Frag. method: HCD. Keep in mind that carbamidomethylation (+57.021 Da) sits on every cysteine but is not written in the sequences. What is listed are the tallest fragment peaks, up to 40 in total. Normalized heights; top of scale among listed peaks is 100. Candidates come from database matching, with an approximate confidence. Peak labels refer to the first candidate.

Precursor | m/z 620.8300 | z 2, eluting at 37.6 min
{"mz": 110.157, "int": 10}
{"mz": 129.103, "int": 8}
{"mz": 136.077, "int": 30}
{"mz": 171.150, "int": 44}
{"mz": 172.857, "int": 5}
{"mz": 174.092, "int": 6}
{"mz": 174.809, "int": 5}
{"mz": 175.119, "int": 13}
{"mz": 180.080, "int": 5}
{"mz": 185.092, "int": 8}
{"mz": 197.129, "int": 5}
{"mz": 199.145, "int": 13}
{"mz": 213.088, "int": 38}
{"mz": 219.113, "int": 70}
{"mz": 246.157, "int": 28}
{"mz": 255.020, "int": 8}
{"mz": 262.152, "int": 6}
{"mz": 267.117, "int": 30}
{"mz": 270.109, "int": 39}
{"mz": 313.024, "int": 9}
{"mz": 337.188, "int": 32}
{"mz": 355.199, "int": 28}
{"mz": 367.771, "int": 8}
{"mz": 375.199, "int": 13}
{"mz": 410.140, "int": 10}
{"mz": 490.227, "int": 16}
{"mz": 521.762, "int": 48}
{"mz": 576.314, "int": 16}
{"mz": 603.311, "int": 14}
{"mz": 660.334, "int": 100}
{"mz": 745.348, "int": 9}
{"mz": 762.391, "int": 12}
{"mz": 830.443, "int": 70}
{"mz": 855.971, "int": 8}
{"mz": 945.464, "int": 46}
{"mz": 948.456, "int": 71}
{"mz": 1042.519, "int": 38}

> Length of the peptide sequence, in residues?
The peptide is 12 residues long.

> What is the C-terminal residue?
That is arginine (R).

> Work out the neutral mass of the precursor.
With 1.00728 as the proton mass, (m/z − 1.00728) × 2 = 1239.645 Da.

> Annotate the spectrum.
660.334 (y6), 830.443 (y8), 521.762 (y10 2+), 945.464 (y9), 171.150 (a2), 270.109 (PDG internal), 213.088 (PD internal), 1042.519 (y10), 246.157 (y2), 490.227 (y4), 603.311 (y5), 175.119 (y1), 375.199 (y3), 199.145 (b2), 185.092 (PD-CO internal), 197.129 (VP internal)

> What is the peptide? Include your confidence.
VVPDGLGLDEAR
P(correct): 99%